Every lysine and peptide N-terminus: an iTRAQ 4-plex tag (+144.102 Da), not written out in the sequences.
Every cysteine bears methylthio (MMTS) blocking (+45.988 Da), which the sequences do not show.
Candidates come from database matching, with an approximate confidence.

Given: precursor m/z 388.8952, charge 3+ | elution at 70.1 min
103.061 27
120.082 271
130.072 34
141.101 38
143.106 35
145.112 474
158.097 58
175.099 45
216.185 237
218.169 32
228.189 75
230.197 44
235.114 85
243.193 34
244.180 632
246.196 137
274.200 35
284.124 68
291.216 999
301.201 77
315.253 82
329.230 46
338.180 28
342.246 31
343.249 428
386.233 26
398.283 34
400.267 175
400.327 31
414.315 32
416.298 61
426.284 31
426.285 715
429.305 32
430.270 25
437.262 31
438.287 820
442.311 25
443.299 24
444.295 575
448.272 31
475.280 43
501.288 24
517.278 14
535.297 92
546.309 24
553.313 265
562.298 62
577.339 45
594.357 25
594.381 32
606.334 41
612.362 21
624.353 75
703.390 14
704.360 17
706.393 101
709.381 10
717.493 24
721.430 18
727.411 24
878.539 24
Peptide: VVTPADFK (prob. 0.99)
Mods: only the fixed ones
Formula: C49[13C]6H89N11[15N]2O14
Monoisotopic mass: 1163.6794 Da
Share of listed intensity explained: 68%
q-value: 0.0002
Neutral mass: 1163.664 Da
Matched peaks: 120.082 is immonium F, 145.112 is tag ion, 216.185 is a1, 244.180 is b1, 284.124 is int. PAD, 291.216 is y1, 315.253 is a2, 343.249 is b2, 416.298 is a3, 426.284 is b3-H2O, 438.287 is y2, 444.295 is b3, 535.297 is y3-H2O, 553.313 is y3, 594.381 is b5-H2O, 606.334 is y4-H2O, 624.353 is y4, 703.390 is y5-H2O, 727.411 is b6

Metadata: The sample originates from Acidithiobacillus ferrooxidans ATCC 53993. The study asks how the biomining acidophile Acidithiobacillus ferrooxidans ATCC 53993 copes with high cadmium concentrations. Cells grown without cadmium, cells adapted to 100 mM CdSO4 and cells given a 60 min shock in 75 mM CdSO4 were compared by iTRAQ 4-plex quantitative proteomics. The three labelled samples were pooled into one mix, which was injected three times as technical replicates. Sample conditions: strain: ATCC 53993; material: cells; itraq mix: control (114), adapted to 100 mM CdSO4 (115), 60 min shock in 75 mM CdSO4 (116). Protease for the digest: trypsin. MS/MS acquired on TripleTOF 5600.